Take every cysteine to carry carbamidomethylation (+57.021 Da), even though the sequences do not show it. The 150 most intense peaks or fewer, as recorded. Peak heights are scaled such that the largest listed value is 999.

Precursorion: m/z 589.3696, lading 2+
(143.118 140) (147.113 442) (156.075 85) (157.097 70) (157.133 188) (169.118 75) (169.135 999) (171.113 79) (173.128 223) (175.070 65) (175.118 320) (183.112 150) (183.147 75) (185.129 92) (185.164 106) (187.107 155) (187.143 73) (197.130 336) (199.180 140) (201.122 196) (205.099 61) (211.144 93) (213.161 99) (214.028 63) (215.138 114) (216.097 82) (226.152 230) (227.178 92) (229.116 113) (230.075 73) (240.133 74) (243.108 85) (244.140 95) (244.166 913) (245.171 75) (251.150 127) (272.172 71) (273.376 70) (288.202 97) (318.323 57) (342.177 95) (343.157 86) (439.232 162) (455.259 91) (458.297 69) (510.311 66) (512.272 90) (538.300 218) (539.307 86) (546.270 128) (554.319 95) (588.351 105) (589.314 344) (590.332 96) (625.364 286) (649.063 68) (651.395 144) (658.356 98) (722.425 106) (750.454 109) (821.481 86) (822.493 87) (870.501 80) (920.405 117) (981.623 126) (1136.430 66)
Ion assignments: 147.113: y1 +K | 244.166: y2 +P | 981.623: y10 | 197.130: b2 +PV | 439.232: b5 +GGQ | 538.300: b6 +V | 651.395: b7 +I | 750.454: b8 +V | 821.481: b9 +A | 169.135: a2 | 226.152: a3 | 143.118: internal VA-CO | 157.097: internal VG | 157.133: internal AI-CO | 171.113: internal VA | 185.129: internal AI | 185.164: internal VI-CO | 211.144: internal IP | 213.161: internal VI | 243.108: internal GGQ | 342.177: internal VGGQ | 245.171: y2 iso1 | 539.307: b6 iso1
Top candidate: PVGGQVIVAIPK
ID confidence: confident, 99%
PTMs: none
Error: +1.4 ppm
Organism: Homo sapiens
Observed mass: 1176.725 Da
Residues the ladder does not order: P1-V2, G3-Q5

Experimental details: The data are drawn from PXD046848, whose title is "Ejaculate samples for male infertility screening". Sample organism: Homo sapiens. The sample: material: seminal plasma; clinical group: healthy normozoospermic fertile. Proteolysis: trypsin. Instrument for these spectra: Q Exactive HF.